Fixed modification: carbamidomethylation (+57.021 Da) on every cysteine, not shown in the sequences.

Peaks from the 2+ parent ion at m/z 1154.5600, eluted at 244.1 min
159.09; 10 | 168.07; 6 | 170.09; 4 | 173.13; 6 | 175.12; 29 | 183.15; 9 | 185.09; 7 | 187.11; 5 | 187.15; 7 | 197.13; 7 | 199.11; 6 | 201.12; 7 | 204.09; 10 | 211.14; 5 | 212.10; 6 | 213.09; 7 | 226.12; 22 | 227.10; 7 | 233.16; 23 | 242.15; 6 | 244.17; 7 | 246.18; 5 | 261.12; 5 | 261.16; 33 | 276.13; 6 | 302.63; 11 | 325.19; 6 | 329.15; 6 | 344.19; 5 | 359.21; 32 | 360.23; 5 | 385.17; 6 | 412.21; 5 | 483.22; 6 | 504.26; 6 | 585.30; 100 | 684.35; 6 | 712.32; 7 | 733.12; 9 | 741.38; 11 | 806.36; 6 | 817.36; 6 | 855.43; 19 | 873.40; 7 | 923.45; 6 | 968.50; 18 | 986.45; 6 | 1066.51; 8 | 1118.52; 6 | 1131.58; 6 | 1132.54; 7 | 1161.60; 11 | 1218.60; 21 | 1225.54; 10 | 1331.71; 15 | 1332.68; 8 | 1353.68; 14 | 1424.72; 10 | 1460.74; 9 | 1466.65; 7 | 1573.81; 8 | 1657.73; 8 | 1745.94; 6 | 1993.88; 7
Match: [+42.0106]-CQEQFLELSYLNGVPEPSR
Reliability: 90%
Formula: C101H154N26O34S | Intensity explained: 39% | Bond coverage: 11 of 18 | Taxon: Homo sapiens | Measured neutral mass: 2307.105 Da | Order not shown by the fragments: C1-F5, G13-V14, P15-E16, P17-S18
Matched peaks: 175.12 y(1), 359.21 y(3), 585.30 y(5), 741.38 y(7), 855.43 y(8), 968.50 y(9), 1131.58 y(10), 1218.60 y(11), 1331.71 y(12), 1460.74 y(13), 1573.81 y(14)

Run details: Material from Homo sapiens was analysed. Sample details: strain: OVISE; material: cultured cells; genotype: ARID1A mutant with tet-inducible wild-type ARID1A; treatment: vehicle (DMSO); time: 96 h; medium: RPMI 1640 with 10% fetal calf serum. Fragmentation used: HCD.